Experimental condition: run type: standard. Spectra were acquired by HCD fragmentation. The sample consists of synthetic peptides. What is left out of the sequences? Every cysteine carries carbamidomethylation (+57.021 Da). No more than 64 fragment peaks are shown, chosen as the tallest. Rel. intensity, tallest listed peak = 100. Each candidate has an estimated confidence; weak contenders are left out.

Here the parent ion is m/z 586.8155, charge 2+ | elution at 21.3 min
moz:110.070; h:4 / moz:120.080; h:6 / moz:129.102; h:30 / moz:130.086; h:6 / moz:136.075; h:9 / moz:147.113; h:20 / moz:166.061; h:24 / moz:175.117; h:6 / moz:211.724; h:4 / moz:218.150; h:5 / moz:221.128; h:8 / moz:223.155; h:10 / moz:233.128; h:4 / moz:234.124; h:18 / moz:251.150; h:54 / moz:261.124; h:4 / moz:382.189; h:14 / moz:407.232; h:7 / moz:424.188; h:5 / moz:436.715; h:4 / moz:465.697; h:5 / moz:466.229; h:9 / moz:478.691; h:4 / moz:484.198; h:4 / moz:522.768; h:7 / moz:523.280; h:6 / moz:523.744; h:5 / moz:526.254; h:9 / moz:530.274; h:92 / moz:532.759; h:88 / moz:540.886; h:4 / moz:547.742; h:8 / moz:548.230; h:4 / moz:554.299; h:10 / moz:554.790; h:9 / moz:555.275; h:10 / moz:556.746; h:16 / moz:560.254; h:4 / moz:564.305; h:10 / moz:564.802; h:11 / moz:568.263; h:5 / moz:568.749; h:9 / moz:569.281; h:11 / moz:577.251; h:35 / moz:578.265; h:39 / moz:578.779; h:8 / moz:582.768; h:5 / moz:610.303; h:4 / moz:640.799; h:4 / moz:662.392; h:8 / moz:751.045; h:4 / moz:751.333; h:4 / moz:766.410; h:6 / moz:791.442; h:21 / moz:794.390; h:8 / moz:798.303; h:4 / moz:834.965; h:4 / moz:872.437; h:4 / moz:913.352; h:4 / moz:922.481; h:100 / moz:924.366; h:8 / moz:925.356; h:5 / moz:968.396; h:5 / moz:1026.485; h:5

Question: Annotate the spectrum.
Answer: 110.070 = immonium H, 129.102 = y1-H2O, 130.086 = y1-NH3, 136.075 = immonium Y, 147.113 = y1, 223.155 = a2, 233.128 = internal PY-CO, 251.150 = b2, 261.124 = internal PY, 382.189 = b3, 407.232 = y3, 530.274 = y8^2+, 610.303 = b5, 662.392 = y5, 766.410 = b6, 791.442 = y6, 922.481 = y7

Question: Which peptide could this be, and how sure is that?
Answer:
1. IHMEVRPYK (firm)

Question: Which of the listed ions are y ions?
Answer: y1, y3, y5, y6, y7 and y8.

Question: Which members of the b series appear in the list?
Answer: b2, b3, b5 and b6.

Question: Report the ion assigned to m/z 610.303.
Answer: What appears at m/z 610.303 is b5, namely the first 5 residues (IHMEV), charge 1+.